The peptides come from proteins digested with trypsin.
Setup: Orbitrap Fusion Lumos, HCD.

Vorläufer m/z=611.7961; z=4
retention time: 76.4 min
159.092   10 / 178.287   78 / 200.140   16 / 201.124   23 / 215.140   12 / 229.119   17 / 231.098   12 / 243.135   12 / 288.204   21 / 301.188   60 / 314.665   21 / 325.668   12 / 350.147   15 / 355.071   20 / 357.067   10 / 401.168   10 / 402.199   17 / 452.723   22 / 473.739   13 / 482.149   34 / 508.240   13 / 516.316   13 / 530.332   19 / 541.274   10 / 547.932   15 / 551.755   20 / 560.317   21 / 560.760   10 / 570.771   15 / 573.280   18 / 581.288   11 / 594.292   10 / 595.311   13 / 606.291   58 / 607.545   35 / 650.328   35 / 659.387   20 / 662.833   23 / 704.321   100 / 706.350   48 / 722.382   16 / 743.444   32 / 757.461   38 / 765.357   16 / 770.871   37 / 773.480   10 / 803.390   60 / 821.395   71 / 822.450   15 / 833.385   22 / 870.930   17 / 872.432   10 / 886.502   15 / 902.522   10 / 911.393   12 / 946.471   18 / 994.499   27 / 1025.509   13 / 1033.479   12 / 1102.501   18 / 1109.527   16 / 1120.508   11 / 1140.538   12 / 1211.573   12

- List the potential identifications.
  RTEWMVTESLADFLDPHDPGK (firm)

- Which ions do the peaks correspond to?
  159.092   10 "immonium W" / 178.287   78 "unknown" / 200.140   16 "unknown" / 201.124   23 "int VT" / 215.140   12 "unknown" / 229.119   17 "int LD" / 231.098   12 "int TE" / 243.135   12 "unknown" / 288.204   21 "unknown" / 301.188   60 "y3" / 314.665   21 "unknown" / 325.668   12 "y6^2" / 350.147   15 "int DPH" / 355.071   20 "unknown" / 357.067   10 "unknown" / 401.168   10 "unknown" / 402.199   17 "b6^2" / 452.723   22 "b7^2" / 473.739   13 "unknown" / 482.149   34 "unknown" / 508.240   13 "b8-18^2" / 516.316   13 "unknown" / 530.332   19 "unknown" / 541.274   10 "unknown" / 547.932   15 "y15^3" / 551.755   20 "b9-18^2" / 560.317   21 "unknown" / 560.760   10 "b9^2" / 570.771   15 "y10^2" / 573.280   18 "b4" / 581.288   11 "unknown" / 594.292   10 "unknown" / 595.311   13 "unknown" / 606.291   58 "y11^2" / 607.545   35 "precursor-17^4" / 650.328   35 "y6" / 659.387   20 "unknown" / 662.833   23 "y12^2" / 704.321   100 "b5" / 706.350   48 "y13^2" / 722.382   16 "unknown" / 743.444   32 "unknown" / 757.461   38 "unknown" / 765.357   16 "y7" / 770.871   37 "y14^2" / 773.480   10 "unknown" / 803.390   60 "b6" / 821.395   71 "y15^2" / 822.450   15 "unknown" / 833.385   22 "unknown" / 870.930   17 "y16^2" / 872.432   10 "unknown" / 886.502   15 "unknown" / 902.522   10 "unknown" / 911.393   12 "unknown" / 946.471   18 "unknown" / 994.499   27 "unknown" / 1025.509   13 "y9" / 1033.479   12 "b8" / 1102.501   18 "b9-18" / 1109.527   16 "unknown" / 1120.508   11 "b9" / 1140.538   12 "y10" / 1211.573   12 "y11"

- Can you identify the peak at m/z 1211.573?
  At m/z 1211.573 the ion is y11, which denotes the last 11 residues (ADFLDPHDPGK), charge 1+.

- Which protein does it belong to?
  tRNA U34 carboxymethyltransferase (cmoB, P76291), residues 285 to 305.

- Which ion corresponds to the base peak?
  The ion b5 accounts for m/z 704.321: the first 5 residues (RTEWM), charge 1+.